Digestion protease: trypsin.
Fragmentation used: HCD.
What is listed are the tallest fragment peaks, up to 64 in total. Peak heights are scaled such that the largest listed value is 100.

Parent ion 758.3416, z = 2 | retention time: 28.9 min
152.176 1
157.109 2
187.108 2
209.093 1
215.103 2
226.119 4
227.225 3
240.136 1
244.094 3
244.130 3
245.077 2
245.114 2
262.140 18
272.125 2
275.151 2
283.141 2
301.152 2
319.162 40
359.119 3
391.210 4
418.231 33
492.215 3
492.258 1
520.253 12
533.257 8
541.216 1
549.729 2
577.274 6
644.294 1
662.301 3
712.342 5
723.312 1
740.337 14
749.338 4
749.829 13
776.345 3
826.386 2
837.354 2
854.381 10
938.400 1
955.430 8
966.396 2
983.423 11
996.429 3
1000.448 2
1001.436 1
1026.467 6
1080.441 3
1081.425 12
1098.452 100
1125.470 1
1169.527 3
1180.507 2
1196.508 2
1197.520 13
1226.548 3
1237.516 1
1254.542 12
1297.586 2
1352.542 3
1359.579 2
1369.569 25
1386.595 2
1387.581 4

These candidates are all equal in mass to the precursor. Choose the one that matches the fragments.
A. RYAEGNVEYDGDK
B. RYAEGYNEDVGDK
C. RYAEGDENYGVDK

Final answer: B, RYAEGYNEDVGDK. Count of matched b and y ions: 12 for A, 22 for B and 13 for C.

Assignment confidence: 99%
Explained peaks: {"1098.452": "b9+", "319.162": "y3+", "418.231": "y4+", "1369.569": "b12+", "262.140": "y2+", "740.337": "b6+", "1197.520": "b10+", "749.829": "prec-NH3++", "1081.425": "b9-NH3+", "1254.542": "b11+", "520.253": "b4+", "983.423": "b8+", "854.381": "b7+", "955.430": "a8+", "533.257": "y5+", "577.274": "b5+", "712.342": "a6+", "749.338": "prec-H2O++", "391.210": "b3+", "1169.527": "a10+", "1352.542": "b12-NH3+", "1226.548": "a11+", "996.429": "y9+", "244.130": "y2-H2O+", "662.301": "y6+", "359.119": "internal NED", "776.345": "y7+", "244.094": "internal NE", "492.215": "b8++", "1080.441": "b9-H2O+", "837.354": "b7-NH3+", "826.386": "a7+", "1359.579": "y12+", "301.152": "y3-H2O+", "1196.508": "y11+", "187.108": "internal DV-CO", "549.729": "b9++", "245.077": "internal ED", "215.103": "internal DV", "966.396": "b8-NH3+", "272.125": "internal DVG", "245.114": "y2-NH3+", "723.312": "b6-NH3+", "541.216": "b9-NH3++", "492.258": "a4+", "644.294": "y6-H2O+", "1237.516": "b11-NH3+", "1125.470": "y10+"}